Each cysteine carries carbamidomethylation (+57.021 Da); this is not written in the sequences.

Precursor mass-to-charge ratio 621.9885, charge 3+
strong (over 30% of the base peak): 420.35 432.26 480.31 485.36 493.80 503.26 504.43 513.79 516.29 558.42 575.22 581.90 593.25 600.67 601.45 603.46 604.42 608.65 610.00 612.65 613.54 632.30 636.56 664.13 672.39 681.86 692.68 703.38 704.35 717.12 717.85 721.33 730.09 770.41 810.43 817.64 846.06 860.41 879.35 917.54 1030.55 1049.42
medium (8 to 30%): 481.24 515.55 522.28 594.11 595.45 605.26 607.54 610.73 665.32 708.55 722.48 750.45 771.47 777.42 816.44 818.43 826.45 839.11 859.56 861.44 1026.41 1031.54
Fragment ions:
480.31 → y(4)
664.13 → y(6)
692.68 → b(13)++
600.67 → b(11)++
593.25 → y(5)
721.33 → b(14)++
636.56 → b(12)++
485.36 → b(5)
777.42 → y(7)
481.24 → y(4) isotope
859.56 → b(16)++
665.32 → y(6) isotope
826.45 → y(15)++
Peptide matches:
1. LVQSGVEDCVLALGFEK - 90%
Chemical formula: C82H134N20O27S
Theoretical neutral mass: 1862.9448 Da
Share of listed intensity explained: 20%
Backbone bonds with an ion: 8 of 16
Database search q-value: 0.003
Order taken from the database: L1-V2, Q3-G5, V6-V10, F15-E16

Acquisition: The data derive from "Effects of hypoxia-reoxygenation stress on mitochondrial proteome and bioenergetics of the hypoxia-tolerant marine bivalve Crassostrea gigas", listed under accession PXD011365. The origin of the sample is Magallana gigas. Conditions of this sample: material: gill mitochondria; extract: phosphoprotein-enriched mitochondrial proteins. Digestion enzyme: trypsin. Fragments were measured at unit resolution, so match them within 0.5 m/z.